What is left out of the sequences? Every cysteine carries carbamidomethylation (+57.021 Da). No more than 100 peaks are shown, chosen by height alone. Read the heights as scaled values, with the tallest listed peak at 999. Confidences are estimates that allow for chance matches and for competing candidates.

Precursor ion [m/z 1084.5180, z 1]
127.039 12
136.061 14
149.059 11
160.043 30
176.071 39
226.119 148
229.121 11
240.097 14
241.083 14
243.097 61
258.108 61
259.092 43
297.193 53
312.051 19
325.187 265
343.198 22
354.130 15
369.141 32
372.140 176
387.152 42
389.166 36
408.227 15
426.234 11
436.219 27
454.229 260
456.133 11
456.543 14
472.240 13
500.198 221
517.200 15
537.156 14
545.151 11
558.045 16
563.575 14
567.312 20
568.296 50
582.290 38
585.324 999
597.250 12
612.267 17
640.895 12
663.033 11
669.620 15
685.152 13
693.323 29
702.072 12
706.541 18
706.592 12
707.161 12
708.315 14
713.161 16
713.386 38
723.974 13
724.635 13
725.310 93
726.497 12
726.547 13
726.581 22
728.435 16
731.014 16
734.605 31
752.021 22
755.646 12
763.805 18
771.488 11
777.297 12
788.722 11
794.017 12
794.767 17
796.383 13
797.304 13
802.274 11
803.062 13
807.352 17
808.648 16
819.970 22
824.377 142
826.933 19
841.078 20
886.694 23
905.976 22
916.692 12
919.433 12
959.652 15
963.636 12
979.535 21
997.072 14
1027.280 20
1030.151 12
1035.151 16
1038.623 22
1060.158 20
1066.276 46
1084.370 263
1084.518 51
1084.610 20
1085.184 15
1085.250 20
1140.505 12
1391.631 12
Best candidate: [Acetyl]-AEEQPQVEL (prob. 99%)
PTMs: acetylation on the N-terminus
Calculated monoisotopic mass: 1083.5084 Da
Mass error: +2.1 ppm
Matched intensity: 63%
Backbone bonds with an ion: 6 of 8
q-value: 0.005
Source protein: Chloride intracellular channel protein 1 (CLIC1, O00299)
Residues: 2-10
Protein's organism: Homo sapiens
Measured neutral mass: 1083.511 Da
Stretches of unproven order: A1-E2, E8-L9
Annotation:
mz,ion
226.12,internal-QP
229.12,internal-VE
240.10,internal-EQ-H2O
241.08,internal-EE-H2O
243.10,b2
258.11,internal-EQ
259.09,internal-EE
325.19,internal-PQV
369.14,internal-EEQ-H2O
372.14,b3
387.15,internal-EEQ
454.23,internal-PQVE
500.20,b4
567.31,y5-H2O
568.30,y5-NH3
585.32,y5
597.25,b5
713.39,y6
725.31,b6
796.38,a7
807.35,b7-NH3
824.38,b7
1084.52,precursor

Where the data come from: The sample derives from Homo sapiens. Recorded for this sample: strain: A375; material: melanoma cells; extract: MHC class I immunopeptides (mild acid elution); method: Orbitrap Astral, data dependent acquisition. These peptides were analyzed without prior protease digestion. The fragmentation method was HCD.